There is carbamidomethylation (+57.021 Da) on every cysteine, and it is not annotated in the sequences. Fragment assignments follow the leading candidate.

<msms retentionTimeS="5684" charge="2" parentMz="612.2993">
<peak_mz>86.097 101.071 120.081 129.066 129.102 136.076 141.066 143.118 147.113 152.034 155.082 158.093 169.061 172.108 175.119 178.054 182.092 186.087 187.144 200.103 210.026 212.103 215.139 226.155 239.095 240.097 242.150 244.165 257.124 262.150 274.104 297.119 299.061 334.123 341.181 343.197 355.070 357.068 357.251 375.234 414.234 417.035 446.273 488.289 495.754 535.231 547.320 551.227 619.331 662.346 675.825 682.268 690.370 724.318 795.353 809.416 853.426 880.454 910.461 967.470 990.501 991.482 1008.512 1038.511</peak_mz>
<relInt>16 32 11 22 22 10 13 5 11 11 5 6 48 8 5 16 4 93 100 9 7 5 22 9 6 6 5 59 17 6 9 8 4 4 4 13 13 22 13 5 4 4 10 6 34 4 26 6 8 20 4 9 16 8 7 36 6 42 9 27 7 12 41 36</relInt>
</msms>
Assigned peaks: {"immonium L/I": 86.097, "immonium Q": 101.071, "y1-H2O": 129.102, "immonium Y": 136.076, "y1": 147.113, "a2": 158.093, "b2-NH3": 169.061, "b2": 186.087, "y2-H2O": 226.155, "b3-NH3": 240.097, "y2": 244.165, "b3": 257.124, "b4-NH3": 297.119, "AMM internal": 334.123, "y3": 357.251, "y4": 488.289, "y5": 619.331, "y6": 690.370, "y7": 853.426, "y9": 967.470, "y10": 1038.511}
Proposed peptide: GQAGGYAMMLPK
Reliability: 0.99
Matched intensity: 42%
Measured neutral mass: 1222.584 Da
Stretches of unproven order: G1-Q2

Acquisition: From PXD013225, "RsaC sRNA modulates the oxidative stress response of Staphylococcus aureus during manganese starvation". The sample was obtained from Staphylococcus aureus. The sample: material: cytoplasmic proteins; method: label-free nanoLC-MS/MS. For digestion, trypsin was used.